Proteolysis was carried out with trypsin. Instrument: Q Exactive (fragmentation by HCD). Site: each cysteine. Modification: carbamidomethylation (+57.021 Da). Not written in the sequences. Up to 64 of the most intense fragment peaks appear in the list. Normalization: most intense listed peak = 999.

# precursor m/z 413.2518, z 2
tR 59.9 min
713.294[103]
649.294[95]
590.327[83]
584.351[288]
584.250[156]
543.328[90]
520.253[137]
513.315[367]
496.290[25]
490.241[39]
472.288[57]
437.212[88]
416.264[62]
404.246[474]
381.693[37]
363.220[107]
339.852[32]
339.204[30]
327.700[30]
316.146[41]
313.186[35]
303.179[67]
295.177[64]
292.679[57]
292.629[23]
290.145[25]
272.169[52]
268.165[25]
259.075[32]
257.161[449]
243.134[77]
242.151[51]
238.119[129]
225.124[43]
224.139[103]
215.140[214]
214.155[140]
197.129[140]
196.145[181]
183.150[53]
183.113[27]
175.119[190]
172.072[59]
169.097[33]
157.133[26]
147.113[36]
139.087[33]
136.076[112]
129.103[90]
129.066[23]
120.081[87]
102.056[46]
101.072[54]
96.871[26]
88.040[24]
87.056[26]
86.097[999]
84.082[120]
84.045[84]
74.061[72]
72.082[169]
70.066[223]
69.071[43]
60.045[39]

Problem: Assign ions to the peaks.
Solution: 175.119 -> y1; 303.179 -> y2; 416.264 -> y3; 513.315 -> y4; 257.161 -> y4^2+; 584.351 -> y5; 292.679 -> y5^2+; 242.151 -> b2; 313.186 -> b3; 496.290 -> y4-NH3; 224.139 -> b2-H2O; 225.124 -> b2-NH3; 295.177 -> b3-H2O; 101.072 -> a1; 214.155 -> a2; 404.246 -> prec-H2O^2+; 169.097 -> AP internal; 339.204 -> PIQ internal; 70.066 -> immonium P; 84.045 -> immonium Q-NH3; 86.097 -> immonium L/I

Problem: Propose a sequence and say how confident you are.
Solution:
1) QLAPIQR: 0.98

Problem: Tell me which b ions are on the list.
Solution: b2 and b3.

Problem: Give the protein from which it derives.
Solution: ATP-dependent RNA helicase DBP10 (DBP10, Q12389), residues 709 to 715.

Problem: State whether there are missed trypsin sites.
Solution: No missed cleavages.